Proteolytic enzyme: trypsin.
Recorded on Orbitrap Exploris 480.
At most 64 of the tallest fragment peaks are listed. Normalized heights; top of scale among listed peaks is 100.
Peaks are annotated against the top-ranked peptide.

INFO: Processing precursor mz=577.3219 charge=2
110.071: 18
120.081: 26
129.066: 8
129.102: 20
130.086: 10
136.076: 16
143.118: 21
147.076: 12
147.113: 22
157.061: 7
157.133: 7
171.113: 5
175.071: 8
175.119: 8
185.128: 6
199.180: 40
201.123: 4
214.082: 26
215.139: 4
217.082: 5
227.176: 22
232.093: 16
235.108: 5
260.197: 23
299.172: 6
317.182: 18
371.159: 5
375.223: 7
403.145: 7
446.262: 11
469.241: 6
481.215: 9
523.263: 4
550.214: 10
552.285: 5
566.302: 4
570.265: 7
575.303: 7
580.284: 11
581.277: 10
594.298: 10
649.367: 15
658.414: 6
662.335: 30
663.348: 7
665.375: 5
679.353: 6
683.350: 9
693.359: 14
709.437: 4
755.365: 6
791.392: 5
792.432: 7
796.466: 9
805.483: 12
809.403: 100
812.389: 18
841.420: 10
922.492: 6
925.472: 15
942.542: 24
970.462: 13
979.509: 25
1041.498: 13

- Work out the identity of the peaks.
  y1 +K (147.11), y2 +L (260.20), y6 (658.41), y7 +F (805.48), y8 +H (942.54), y1-18 (129.10), y1-17 (130.09), imm(H) (110.07), imm(F) (120.08)

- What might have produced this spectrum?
  NPHFADVLLK
Confidence in the match: near certain, 99%
Likely co-fragmented peptide: SSGIFSEADLK (2+), giving b2 (175.07), b3 (232.09), y3 (375.22), y4 (446.26), y5 (575.30), y6 (662.34), y7 (809.40), y8 (922.49), y9 (979.51)